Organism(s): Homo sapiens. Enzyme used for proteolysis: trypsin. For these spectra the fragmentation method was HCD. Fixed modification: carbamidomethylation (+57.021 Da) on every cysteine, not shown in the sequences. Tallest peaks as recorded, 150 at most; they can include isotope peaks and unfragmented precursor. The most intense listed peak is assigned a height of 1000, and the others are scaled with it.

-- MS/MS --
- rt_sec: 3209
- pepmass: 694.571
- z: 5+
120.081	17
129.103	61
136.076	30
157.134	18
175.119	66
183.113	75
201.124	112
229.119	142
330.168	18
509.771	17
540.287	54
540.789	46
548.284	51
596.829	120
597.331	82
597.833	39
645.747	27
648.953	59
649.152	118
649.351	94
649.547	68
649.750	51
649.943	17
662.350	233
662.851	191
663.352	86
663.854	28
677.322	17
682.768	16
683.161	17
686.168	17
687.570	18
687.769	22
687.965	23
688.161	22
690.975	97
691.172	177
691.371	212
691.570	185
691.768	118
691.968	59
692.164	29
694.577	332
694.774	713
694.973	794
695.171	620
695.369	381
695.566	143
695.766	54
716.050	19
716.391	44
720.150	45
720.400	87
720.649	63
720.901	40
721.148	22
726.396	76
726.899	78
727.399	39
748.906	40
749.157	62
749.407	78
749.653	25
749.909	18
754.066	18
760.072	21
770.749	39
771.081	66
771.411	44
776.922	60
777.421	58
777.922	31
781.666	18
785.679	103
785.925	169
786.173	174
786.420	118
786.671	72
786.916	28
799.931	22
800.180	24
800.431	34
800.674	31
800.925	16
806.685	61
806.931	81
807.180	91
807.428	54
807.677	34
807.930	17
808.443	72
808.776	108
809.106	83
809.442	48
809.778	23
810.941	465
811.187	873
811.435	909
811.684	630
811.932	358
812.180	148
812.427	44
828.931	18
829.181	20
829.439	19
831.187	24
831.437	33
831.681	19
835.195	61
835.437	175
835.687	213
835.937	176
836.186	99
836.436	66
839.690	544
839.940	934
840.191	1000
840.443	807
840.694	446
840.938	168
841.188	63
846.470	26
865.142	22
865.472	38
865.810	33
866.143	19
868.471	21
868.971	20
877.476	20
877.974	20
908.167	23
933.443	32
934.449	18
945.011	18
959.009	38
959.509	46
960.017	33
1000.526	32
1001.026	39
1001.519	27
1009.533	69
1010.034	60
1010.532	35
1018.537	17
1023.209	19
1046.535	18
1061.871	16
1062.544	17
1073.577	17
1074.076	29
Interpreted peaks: [(120.08, "imm F"), (136.08, "imm Y"), (175.12, "y1"), (201.12, "a2"), (229.12, "b2"), (330.17, "b3"), (540.29, "y8^2+"), (540.79, "y8^2+ iso1"), (548.28, "y4"), (596.83, "y9^2+"), (597.33, "y9^2+ iso1"), (597.83, "y9^2+ iso2"), (648.95, "y26^5+"), (649.15, "y26^5+ iso1"), (649.35, "y26^5+ iso2"), (649.55, "y26^5+ iso3"), (662.35, "y10^2+"), (662.85, "y10^2+ iso1"), (663.35, "y10^2+ iso2"), (663.85, "y10^2+ iso3"), (677.32, "y5"), (690.98, "p-H2O^5+"), (691.17, "p-NH3^5+"), (691.37, "p-NH3^5+ iso1"), (691.57, "p-NH3^5+ iso2"), (691.77, "p-NH3^5+ iso3"), (694.58, "p^5+"), (694.77, "p^5+ iso1"), (694.97, "p^5+ iso2"), (695.17, "p^5+ iso3"), (716.05, "b18^3+"), (716.39, "b18^3+ iso1"), (726.40, "y11^2+"), (726.90, "b12^2+"), (727.40, "b12^2+ iso1"), (770.75, "y18^3+"), (771.08, "y18^3+ iso1"), (771.41, "y18^3+ iso2"), (776.92, "y12^2+"), (777.42, "y12^2+ iso1"), (777.92, "y12^2+ iso2"), (808.44, "y19^3+"), (808.78, "y19^3+ iso1"), (809.11, "y19^3+ iso2"), (809.44, "y19^3+ iso3"), (865.14, "y21^3+"), (865.47, "y21^3+ iso1"), (865.81, "y21^3+ iso2"), (866.14, "y21^3+ iso3"), (868.47, "b15-H2O^2+"), (868.97, "b15-H2O^2+ iso1"), (877.48, "b15^2+"), (877.97, "b15^2+ iso1"), (933.44, "b8"), (934.45, "b8 iso1"), (959.01, "b16^2+"), (959.51, "b16^2+ iso1"), (960.02, "b16^2+ iso2"), (1000.53, "b17-H2O^2+"), (1001.03, "b17-H2O^2+ iso1"), (1001.52, "b17-H2O^2+ iso2"), (1009.53, "b17^2+"), (1010.03, "b17^2+ iso1"), (1010.53, "b17^2+ iso2"), (1018.54, "a9"), (1046.54, "b9"), (1073.58, "b18^2+"), (1074.08, "b18^2+ iso1")]
ID: LDTFDRQGILHRLSTYTKMLFVREPFER [near certain]
Mods: none | Chemical formula: C157H246N44O43S | Intensity explained: 37% | Bond coverage: 16 of 27 | Protein match: Carbohydrate sulfotransferase 8 (CHST8, Q9H2A9) | Position in protein: 236-263 | Protein's organism: Homo sapiens | Observed mass: 3467.819 Da | Order taken from the database: L1-D2, F4-Q7, H11-R12, L13-T15, F21-R23, P25-E27